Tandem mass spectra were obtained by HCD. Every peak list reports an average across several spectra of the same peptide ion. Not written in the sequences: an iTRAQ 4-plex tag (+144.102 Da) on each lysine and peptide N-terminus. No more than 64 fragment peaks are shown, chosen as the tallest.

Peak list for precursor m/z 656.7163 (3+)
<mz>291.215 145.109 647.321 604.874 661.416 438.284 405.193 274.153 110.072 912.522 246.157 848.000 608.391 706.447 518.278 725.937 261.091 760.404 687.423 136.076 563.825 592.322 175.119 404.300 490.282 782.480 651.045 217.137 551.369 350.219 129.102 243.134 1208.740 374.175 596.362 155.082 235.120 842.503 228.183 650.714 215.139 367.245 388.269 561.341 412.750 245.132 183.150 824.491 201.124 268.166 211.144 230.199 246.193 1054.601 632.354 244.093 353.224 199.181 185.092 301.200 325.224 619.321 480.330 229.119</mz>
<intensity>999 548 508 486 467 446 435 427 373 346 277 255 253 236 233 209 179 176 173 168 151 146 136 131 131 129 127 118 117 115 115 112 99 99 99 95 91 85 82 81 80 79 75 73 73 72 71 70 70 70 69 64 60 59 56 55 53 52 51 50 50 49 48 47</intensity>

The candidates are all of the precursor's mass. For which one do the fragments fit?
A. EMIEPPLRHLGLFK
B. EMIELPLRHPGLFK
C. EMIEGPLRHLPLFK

Answer: B (EMIELPLRHPGLFK). Matched b and y ions per candidate: 12 for A, 19 for B and 11 for C.

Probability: 99%
Labelled peaks: immonium H 110.07 | tag ion 145.11 | int(PG) 155.08 | int(LP-28) 183.15 | int(LP) 211.14 | int(IE-28) 215.14 | int(MI-28) 217.14 | int(HP) 235.12 | int(IE) 243.13 | int(MI) 245.13 | a1 246.16 | int(PGL) 268.17 | b1 274.15 | y1 291.22 | y5^2 353.22 | int(PLR) 367.25 | int(MIE) 374.18 | b2 405.19 | y2 438.28 | int(LPLR) 480.33 | a3 490.28 | b3 518.28 | y3 551.37 | b8^2 563.83 | y9-17^2 596.36 | y9^2 604.87 | y4 608.39 | a4 619.32 | b9^2 632.35 | b4 647.32 | parent-18^3 650.71 | parent-17^3 651.05 | y10^2 661.42 | y11^2 725.94 | b5 760.40 | y12^2 782.48 | y6 842.50 | y13^2 848.00 | y9 1208.74